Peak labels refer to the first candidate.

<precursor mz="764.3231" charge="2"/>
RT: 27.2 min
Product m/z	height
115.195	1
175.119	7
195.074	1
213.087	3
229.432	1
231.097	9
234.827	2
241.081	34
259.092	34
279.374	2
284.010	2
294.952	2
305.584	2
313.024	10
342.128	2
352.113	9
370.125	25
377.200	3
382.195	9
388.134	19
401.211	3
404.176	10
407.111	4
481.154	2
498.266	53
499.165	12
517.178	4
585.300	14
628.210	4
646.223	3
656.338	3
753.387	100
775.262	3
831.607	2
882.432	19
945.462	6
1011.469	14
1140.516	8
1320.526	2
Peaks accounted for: 175.119: y1+ +R, 401.211: y3+ +PE, 498.266: y4+ +P, 585.300: y5+ +S, 656.338: y6+ +A, 753.387: y7+ +P, 377.200: y7++, 882.432: y8+ +E, 1011.469: y9+ +E, 1140.516: y10+ +E, 259.092: b2+ +EE, 388.134: b3+ +E, 517.178: b4+ +E, 646.223: b5+ +E, 775.262: b6+ +E, 241.081: b2-H2O+, 370.125: b3-H2O+, 499.165: b4-H2O+, 628.210: b5-H2O+, 231.097: a2+
Plausible peptides:
#1 EEEEEEPASPPER (99%)
Molecular formula: C62H94N16O29
Monoisotopic mass: 1526.6373 Da
Precursor error: -3.7 ppm
Explained intensity: 84%
From protein: Ephexin-1 (NGEF, Q8N5V2)
Residues: 221-233
Taxon: Homo sapiens
Order taken from the database: P11-E12

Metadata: The sample analysed here came from Homo sapiens. The fragments were produced by HCD.